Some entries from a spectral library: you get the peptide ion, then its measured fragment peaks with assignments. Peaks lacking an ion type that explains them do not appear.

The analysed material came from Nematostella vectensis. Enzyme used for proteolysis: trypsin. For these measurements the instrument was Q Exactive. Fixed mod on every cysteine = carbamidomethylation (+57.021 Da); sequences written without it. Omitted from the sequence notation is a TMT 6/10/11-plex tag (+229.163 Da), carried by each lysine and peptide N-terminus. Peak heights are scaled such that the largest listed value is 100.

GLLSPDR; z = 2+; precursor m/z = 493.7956
112.087 [9] imm R-17
157.108 [2] y1-18
158.092 [11] y1-17
175.118 [100] y1
185.091 [3] internal-SP
213.086 [7] internal-PD
230.169 [31] cleaved tag
273.119 [4] y2-17
287.190 [10] b1
370.171 [16] y3-17
372.280 [8] a2
387.196 [5] y3
400.275 [19] b2
457.203 [3] y4-17
474.229 [5] y4
485.363 [4] a3
513.358 [22] b3
572.395 [5] a4
582.379 [5] b4-18
587.313 [4] y5
600.389 [34] b4
812.470 [20] b6
Confidence: 0.98

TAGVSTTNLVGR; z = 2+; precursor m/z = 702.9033
112.087 [17] imm R-17
157.107 [5] y1-18
158.092 [15] y1-17
175.118 [59] y1
215.113 [15] y2-17
230.169 [100] cleaved tag
232.139 [14] y2
303.221 [25] a1
314.181 [10] y3-17
331.217 [45] b1
374.258 [9] a2
402.253 [19] b2
415.232 [23] y8-18(2+)
444.291 [8] y4
459.274 [27] b3
530.347 [17] a4
537.801 [14] y11(2+)
541.307 [9] y5-17
558.342 [38] b4
645.375 [17] b5
659.381 [8] y6
728.411 [8] b6-18
746.421 [14] b6
760.428 [6] y7
829.458 [10] b7-18
847.462 [44] b7
943.504 [6] b8-18
946.528 [9] y9
961.510 [53] b8
1003.548 [33] y10
1046.600 [5] a9
1056.584 [6] b9-18
1074.588 [77] b9
1173.663 [5] b10
Confidence: 0.99

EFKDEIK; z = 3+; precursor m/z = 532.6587
120.081 [17] imm F
230.169 [100] cleaved tag
331.216 [10] a1
359.212 [16] b1
376.275 [66] y1
489.358 [38] y2
506.280 [5] b2
600.391 [11] y3-18
618.400 [31] y3
978.563 [49] b4
1107.603 [32] b5
1220.683 [7] b6
Confidence: 0.98